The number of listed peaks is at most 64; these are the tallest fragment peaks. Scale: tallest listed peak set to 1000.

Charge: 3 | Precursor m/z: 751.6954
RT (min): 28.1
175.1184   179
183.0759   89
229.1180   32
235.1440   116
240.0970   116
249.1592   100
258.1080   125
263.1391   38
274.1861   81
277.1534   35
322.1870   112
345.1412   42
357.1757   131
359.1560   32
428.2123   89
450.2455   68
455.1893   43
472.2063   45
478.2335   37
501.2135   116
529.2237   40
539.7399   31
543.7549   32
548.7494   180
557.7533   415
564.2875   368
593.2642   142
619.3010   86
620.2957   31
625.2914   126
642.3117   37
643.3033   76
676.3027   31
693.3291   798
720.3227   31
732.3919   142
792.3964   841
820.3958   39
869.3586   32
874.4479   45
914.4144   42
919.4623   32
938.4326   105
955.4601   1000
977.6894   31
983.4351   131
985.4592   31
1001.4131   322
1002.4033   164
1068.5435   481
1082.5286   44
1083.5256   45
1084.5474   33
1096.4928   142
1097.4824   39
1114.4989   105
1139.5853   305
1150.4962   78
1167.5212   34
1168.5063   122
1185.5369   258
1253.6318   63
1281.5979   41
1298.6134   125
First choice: EAGSQK(ac)DENLALYVENQFR [0.99]
Elemental formula: C97H149N27O35; Calculated mass: 2252.0709 Da; Precursor mass error: -2.9 ppm; Cleavages seen: 13 of 18; Protein match: Transferrin receptor protein 1 (TFRC, P02786); Position in protein: 156-174; Organism: Homo sapiens
Matched peaks: 955.4601 y7; 792.3964 y6; 693.3291 y5; 1068.5435 y8; 557.7533 b10²⁺; 564.2875 y4; 1001.4131 b9; 1139.5853 y9; 1185.5369 b11; 548.7494 b10-H2O²⁺; 175.1184 y1; 1096.4928 b10-H2O; 357.1757 int. ENL; 625.2914 b6-H2O; 1298.6134 b12; 258.1080 b3; 1168.5063 b11-NH3; 235.1440 int. YV-CO; 501.2135 b9²⁺; 240.0970 b3-H2O; 322.1870 y2; 1114.4989 b10; 938.4326 y7-NH3; 249.1592 int. LY-CO; 183.0759 b2-H2O; 428.2123 int. ENLA; 643.3033 b6; 450.2455 y3; 472.2063 int. DENL; 455.1893 b5-H2O; 345.1412 b4; 1281.5979 b12-NH3; 529.2237 int. K(ac)DEN; 263.1391 int. YV; 478.2335 y7²⁺; 277.1534 int. LY; 1167.5212 b11-H2O; 869.3586 b8-H2O; 229.1180 int. VE; 676.3027 y5-NH3

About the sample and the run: The sample comes from Homo sapiens. Experimental condition: run type: fraction series; strain: Jurkat; material: cell lysate; extract: ubiquitinated peptides (COFRADIC enrichment); method: Q Exactive. Digestion protease: trypsin. Frag. method: HCD.